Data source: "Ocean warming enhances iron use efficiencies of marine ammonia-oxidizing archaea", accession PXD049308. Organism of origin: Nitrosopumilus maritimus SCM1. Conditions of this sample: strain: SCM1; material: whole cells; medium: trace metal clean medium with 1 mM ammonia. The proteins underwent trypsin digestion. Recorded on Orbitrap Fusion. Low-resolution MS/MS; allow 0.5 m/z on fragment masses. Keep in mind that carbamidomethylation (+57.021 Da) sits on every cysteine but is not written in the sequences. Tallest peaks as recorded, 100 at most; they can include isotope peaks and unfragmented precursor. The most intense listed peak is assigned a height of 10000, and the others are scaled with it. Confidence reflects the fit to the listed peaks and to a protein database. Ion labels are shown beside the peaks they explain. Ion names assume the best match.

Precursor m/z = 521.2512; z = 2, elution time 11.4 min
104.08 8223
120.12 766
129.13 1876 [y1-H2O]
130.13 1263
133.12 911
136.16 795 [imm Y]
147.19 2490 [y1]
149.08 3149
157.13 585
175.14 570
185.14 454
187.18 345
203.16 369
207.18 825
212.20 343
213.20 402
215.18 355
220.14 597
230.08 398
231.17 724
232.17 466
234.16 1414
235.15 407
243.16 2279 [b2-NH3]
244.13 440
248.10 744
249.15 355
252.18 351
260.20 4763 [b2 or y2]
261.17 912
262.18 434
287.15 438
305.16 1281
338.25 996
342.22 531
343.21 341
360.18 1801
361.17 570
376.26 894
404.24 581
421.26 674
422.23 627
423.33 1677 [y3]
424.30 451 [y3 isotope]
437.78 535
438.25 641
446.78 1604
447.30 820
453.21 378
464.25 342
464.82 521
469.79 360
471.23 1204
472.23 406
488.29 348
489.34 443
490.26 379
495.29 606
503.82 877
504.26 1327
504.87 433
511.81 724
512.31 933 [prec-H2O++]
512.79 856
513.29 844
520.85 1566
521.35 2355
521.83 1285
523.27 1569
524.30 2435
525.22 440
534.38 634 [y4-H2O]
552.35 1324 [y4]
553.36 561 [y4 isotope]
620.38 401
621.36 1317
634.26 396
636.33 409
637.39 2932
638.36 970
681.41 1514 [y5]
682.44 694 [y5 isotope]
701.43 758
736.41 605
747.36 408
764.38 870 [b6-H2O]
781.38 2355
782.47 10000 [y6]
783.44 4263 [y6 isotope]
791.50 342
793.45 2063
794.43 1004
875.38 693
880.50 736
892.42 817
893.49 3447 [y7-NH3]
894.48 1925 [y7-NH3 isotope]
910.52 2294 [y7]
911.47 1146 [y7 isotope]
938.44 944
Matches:
#1 MQTEEYIK (prob. 99%)
PTMs: none | Molecular formula: C45H72N10O16S | Theoretical neutral mass: 1040.4848 Da | Precursor error: +2.9 ppm | Intensity explained: 37% | Bonds covered: 6 of 7 | Organism: Nitrosopumilus maritimus | Order taken from the database: Y6-I7